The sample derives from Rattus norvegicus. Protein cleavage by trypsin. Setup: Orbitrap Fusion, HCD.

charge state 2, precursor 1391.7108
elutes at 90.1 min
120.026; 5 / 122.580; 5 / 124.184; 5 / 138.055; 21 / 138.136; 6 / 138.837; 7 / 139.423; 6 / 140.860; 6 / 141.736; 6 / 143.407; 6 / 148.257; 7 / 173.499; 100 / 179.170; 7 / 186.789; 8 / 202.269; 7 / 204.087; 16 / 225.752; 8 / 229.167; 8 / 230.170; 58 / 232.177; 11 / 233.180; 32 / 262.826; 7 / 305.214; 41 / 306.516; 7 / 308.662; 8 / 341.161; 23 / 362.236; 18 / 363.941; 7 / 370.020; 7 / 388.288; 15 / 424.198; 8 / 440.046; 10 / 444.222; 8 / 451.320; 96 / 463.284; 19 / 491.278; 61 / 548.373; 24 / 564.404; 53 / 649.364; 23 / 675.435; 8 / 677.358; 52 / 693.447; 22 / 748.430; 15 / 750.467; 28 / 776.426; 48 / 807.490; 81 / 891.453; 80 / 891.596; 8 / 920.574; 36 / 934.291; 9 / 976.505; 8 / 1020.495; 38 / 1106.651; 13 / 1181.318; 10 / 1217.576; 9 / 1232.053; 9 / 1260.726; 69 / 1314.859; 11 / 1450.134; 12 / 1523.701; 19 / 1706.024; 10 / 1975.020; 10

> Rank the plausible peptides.
(tmtpro)-GEWVDESQTGEPGWLGGELK(tmtpro) 99%

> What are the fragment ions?
y1: 451.320
y5: 807.490
b5: 891.453
y9: 1260.726
b2: 491.278
y2: 564.404
b3: 677.358
b4: 776.426
whole tag: 305.214
b6: 1020.495
y6: 920.574
y4: 750.467
a3: 649.364
PGW internal: 341.161
y3: 693.447
a2: 463.284
b1: 362.236
a4: 748.430
y7: 1106.651
b8-H2O: 1217.576
y3-H2O: 675.435

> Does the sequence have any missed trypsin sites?
None present.

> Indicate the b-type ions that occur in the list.
b1, b2, b3, b4, b5 and b6.

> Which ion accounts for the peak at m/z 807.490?
For m/z 807.490, the assignment is y5: the last 5 residues (GGELK), charge 1+.

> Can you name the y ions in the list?
y1, y2, y3, y4, y5, y6, y7 and y9.